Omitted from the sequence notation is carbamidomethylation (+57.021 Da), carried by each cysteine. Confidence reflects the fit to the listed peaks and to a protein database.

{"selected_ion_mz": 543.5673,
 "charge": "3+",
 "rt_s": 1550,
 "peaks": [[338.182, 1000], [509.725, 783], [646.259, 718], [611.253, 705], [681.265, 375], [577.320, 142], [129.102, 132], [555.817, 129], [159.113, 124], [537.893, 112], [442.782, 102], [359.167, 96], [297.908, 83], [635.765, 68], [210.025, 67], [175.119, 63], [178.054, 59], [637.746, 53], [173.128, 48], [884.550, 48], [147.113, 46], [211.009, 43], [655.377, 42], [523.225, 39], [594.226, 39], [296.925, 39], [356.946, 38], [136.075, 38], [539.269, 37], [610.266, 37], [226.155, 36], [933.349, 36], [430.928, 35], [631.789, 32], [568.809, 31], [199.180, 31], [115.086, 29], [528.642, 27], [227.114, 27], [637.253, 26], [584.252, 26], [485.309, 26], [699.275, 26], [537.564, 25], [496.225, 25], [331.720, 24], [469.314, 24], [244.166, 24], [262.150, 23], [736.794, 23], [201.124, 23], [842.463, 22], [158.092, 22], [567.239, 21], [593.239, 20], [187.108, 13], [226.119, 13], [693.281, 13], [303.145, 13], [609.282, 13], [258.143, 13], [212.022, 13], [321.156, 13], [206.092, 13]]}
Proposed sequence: SRDHDYRDMDYR
Est. probability: 0.99
Precursor error: +0.2 ppm; Matched intensity: 71%; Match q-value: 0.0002; From protein: RNA-binding protein 10 (RBM10, P98175); Protein positions: 31-42; Species: Homo sapiens; Order taken from the database: S1-R2, Y6-R7, M9-D10
Peak identities: 136.08 is Y immonium; 158.09 is y1-NH3; 175.12 is y1; 227.11 is b2-NH3; 321.16 is y2-NH3; 338.18 is y2; 359.17 is b3; 496.23 is b4; 509.73 is y7++; 523.23 is b8++; 537.56 is precursor-H2O+++; 537.89 is precursor-NH3+++; 567.24 is y8++; 584.25 is y4; 593.24 is b5-H2O; 594.23 is b5-NH3; 611.25 is b5; 635.77 is y9++; 637.25 is b10-H2O++; 637.75 is b10-NH3++; 646.26 is b10++; 681.27 is y5-H2O; 693.28 is y10++; 699.28 is y5

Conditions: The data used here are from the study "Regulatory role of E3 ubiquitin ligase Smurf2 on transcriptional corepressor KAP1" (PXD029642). The sample analysed here came from Homo sapiens. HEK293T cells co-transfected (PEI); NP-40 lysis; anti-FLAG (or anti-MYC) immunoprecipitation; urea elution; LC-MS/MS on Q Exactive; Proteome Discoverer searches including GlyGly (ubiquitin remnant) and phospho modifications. Sample details: strain: HEK293T; material: cells; genotype: FLAG-KAP1 overexpression. Digestion: trypsin. Acquisition: HCD on Q Exactive.